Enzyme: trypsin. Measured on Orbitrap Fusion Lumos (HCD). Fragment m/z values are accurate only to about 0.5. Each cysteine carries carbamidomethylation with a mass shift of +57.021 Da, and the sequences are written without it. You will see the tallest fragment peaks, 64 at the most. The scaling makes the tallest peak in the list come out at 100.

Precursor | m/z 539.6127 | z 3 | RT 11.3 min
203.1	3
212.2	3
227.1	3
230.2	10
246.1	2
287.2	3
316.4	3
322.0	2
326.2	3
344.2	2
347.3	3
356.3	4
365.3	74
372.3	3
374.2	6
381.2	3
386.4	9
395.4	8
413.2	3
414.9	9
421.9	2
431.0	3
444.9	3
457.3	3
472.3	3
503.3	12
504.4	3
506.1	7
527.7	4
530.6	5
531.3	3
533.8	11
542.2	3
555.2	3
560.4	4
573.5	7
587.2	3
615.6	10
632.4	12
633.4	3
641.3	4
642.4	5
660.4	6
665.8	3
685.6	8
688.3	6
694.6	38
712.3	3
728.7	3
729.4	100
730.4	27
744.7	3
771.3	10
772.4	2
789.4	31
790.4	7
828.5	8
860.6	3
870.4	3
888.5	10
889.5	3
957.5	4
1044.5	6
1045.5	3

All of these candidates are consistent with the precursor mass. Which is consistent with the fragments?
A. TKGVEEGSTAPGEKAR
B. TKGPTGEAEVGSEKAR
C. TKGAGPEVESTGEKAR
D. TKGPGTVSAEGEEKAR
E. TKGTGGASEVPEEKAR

Answer: E, TKGTGGASEVPEEKAR. How many b and y ions match? 13 for A, 8 for B, 10 for C, 14 for D and 23 for E.

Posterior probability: 99%
Fragment ions: 212.2 is b2-H2O+, 230.2 is b2+, 246.1 is y2+, 287.2 is b3+, 365.3 is y6++, 374.2 is y3+, 386.4 is b9-H2O++, 395.4 is b9++, 414.9 is y7++, 503.3 is y4+, 504.4 is y4+ isotope, 533.8 is prec-H2O+++, 615.6 is y12++, 632.4 is y5+, 633.4 is y5+ isotope, 642.4 is b8-H2O+, 660.4 is b8+, 665.8 is y13++, 694.6 is y14++, 729.4 is y6+, 730.4 is y6+ isotope, 771.3 is b9-H2O+, 789.4 is b9+, 790.4 is b9+ isotope, 828.5 is y7+, 870.4 is b10-H2O+, 888.5 is b10+, 889.5 is b10+ isotope, 957.5 is y8+, 1044.5 is y9+, 1045.5 is y9+ isotope